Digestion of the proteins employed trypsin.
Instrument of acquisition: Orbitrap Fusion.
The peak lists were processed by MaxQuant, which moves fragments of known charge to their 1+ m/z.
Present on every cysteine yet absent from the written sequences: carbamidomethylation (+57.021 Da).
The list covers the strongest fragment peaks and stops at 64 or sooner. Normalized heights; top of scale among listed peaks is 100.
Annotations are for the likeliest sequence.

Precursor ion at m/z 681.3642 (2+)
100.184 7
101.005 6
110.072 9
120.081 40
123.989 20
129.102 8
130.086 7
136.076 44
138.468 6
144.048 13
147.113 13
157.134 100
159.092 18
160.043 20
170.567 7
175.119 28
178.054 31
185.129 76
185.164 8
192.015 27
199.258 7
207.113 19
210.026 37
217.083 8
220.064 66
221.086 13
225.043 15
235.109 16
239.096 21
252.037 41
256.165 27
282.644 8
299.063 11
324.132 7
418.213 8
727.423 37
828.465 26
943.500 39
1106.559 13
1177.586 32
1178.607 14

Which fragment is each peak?
imm(Y) 136.076, a2 157.134, imm(W) 159.092, y1 175.119, b2 185.129, internal AY-CO 207.113, internal DT 217.083, internal AY 235.109, b3 256.165, y3 418.213, y6 727.423, y7 828.465, y8 943.500, y9 1106.559, y10 1177.586

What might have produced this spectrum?
AIAYDTPIVGWR
How sure: almost certain